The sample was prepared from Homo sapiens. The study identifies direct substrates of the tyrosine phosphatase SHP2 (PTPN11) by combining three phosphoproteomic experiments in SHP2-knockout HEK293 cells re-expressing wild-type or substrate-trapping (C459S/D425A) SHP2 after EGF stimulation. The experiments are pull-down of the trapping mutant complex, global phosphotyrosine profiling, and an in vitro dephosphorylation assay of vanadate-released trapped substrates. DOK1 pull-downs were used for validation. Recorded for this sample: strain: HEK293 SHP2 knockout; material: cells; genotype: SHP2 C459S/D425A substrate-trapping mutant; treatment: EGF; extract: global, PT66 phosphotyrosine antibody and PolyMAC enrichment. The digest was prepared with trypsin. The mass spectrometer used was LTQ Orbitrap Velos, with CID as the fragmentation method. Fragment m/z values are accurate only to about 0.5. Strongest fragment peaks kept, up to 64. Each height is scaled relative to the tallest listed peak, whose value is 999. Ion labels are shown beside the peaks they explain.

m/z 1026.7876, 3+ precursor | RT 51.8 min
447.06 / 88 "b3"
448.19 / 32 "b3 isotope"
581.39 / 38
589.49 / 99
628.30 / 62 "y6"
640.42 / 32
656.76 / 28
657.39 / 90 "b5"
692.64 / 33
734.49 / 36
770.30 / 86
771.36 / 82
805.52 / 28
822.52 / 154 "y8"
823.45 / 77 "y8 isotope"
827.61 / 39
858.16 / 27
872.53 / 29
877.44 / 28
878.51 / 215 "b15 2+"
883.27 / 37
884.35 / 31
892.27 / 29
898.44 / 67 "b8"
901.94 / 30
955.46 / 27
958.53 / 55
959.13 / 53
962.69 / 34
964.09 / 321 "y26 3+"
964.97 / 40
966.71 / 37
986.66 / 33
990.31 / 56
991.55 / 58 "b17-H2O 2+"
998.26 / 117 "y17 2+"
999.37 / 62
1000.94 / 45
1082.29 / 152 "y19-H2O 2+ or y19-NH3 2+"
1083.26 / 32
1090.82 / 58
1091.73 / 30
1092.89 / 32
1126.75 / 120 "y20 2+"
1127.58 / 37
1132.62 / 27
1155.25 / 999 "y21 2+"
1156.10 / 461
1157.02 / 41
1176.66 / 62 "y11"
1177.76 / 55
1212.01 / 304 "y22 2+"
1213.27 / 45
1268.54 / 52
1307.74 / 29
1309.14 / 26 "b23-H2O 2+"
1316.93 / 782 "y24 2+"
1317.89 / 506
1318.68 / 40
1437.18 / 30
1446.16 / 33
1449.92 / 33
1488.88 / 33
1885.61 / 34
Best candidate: (+42.01)-M(+15.99)QEPLLGAEGPDY(+79.97)DTFPEKPPPSPGDR, very high, 98%
Formula: C132H197N32O49PS
Calculated monoisotopic mass: 3077.3365 Da
Precursor error: +1.4 ppm
Backbone bonds with an ion: 11 of 26
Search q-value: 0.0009
Protein match: Solute carrier family 2, facilitated glucose transporter member 6 (SLC2A6, Q9UGQ3)
Position in protein: 1-27
Protein's organism: Homo sapiens
Measured neutral mass: 3077.341 Da
Order not fixed by the main ion series: Q2-E3, P4-L5, E9-G10, P11-T15, P17-K19, P22-R27